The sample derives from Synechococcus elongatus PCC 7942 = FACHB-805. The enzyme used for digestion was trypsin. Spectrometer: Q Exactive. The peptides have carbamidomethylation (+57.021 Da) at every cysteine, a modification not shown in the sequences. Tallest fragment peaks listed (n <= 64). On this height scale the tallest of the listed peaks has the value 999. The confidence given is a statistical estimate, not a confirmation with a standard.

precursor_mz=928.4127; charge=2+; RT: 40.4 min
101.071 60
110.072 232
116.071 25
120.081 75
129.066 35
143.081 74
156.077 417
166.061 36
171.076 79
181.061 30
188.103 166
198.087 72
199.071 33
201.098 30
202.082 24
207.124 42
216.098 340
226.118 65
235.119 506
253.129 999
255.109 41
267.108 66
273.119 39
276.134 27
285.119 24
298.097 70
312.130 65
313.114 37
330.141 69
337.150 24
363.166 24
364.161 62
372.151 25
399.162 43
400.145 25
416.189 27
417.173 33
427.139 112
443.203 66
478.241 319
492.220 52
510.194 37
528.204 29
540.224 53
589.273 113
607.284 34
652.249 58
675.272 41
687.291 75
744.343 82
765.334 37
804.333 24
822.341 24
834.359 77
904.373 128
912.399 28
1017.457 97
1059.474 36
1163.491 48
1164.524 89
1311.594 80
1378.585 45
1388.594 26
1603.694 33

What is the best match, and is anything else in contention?
1. NTGGSQFFICHEPQPH	confident

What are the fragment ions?
y2+ = 253.129, y2-H2O+ = 235.119, y1+ = 156.077, b2+ = 216.098, y4+ = 478.241, imm. H = 110.072, a2+ = 188.103, y7+ = 904.373, y5-H2O+ = 589.273, int CHE = 427.139, y8+ = 1017.457, y9+ = 1164.524, y6+ = 744.343, y10+ = 1311.594, imm. F = 120.081, b2-H2O+ = 198.087, int CH = 298.097, b4+ = 330.141, int HE = 267.108, int PQ = 226.118, b4-H2O+ = 312.130, y3-NH3+ = 364.161, imm. Q = 101.071, int ICHE = 540.224, int HEPQ = 492.220, b12+ = 1378.585, b5-H2O+ = 399.162, b3-H2O+ = 255.109, b7-NH3+ = 675.272, b3+ = 273.119, b4-NH3+ = 313.114, y5+ = 607.284, b5+ = 417.173, b14+ = 1603.694, b2-NH3+ = 199.071, b6-NH3+ = 528.204, int QF = 276.134, b5-NH3+ = 400.145, int GGS = 202.082, int SQF = 363.166, b8-NH3+ = 822.341

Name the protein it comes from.
Peptidyl-prolyl cis-trans isomerase (rot, P29820), residues 91 to 106.